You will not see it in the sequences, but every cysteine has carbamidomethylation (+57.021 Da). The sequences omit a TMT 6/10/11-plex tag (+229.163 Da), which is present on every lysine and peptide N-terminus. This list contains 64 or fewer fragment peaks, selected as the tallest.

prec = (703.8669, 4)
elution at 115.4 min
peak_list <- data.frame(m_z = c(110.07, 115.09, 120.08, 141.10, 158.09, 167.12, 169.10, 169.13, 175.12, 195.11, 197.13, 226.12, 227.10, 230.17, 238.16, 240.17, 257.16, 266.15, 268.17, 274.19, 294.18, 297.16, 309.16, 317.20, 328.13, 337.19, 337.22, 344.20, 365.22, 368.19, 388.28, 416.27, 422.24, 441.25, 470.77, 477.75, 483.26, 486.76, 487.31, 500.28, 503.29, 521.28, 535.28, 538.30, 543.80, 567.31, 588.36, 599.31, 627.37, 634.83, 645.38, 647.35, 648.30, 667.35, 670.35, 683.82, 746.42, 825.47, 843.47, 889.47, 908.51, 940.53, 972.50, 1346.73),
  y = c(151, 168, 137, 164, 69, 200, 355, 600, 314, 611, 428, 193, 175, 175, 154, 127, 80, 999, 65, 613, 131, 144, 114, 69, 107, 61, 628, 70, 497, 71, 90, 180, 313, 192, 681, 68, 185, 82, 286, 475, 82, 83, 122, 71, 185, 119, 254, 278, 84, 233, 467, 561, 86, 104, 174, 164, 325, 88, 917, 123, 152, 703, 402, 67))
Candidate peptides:
#1 SVATGPM[+15.9949]T[+79.9663]PQAAAPPAVPPVFPEVR, firm
PTMs: oxidation on M7 and phosphorylation on T8
Molecular formula: C121[13C]4H200N30[15N]O38PS
Calculated mass: 2811.4233 Da
Precursor error: +5.4 ppm
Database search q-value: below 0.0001
Protein: G protein-regulated inducer of neurite outgrowth 1 (Gprin1, Q3UNH4)
Location: 788-812
Protein's organism: Mus musculus
Annotation: imm(F) 120.08; int. AP-CO 141.10; y1-NH3 158.09; int. PP-CO 167.12; int. AP 169.10; int. VP-CO 169.13; y1 175.12; int. PP 195.11; int. VP 197.13; int. PQ 226.12; int. PE 227.10; whole tag 230.17; y2-NH3 257.16; int. APP 266.15; int. PAV 268.17; y2 274.19; int. VPP 294.18; int. PQA 297.16; b1 317.20; int. AAPP 337.19; int. PVF 344.20; int. PPAV 365.22; int. PQAA 368.19; a2 388.28; b2 416.27; y7 2+ 422.24; int. PPVF 441.25; y8 2+ 470.77; y4-NH3 483.26; b3 487.31; y4 500.28; int. PPVFP 538.30; b4 588.36; b5-H2O 627.37; b5 645.38; y5 647.35; int. PPVFPE 667.35; y6 746.42; y7-H2O 825.47; y7 843.47; b7 889.47; y8 940.53; b8-H3PO4 972.50

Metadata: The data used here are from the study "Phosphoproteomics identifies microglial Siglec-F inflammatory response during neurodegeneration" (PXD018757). The sample material stems from Mus musculus. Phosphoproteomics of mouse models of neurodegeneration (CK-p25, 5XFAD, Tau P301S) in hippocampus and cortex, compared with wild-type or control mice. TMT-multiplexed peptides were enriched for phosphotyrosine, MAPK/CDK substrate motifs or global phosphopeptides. Recorded for this sample: method: TMT labelled, phosphopeptide enrichment, LC-MS/MS. enzyme=trypsin. Fragmentation type: HCD.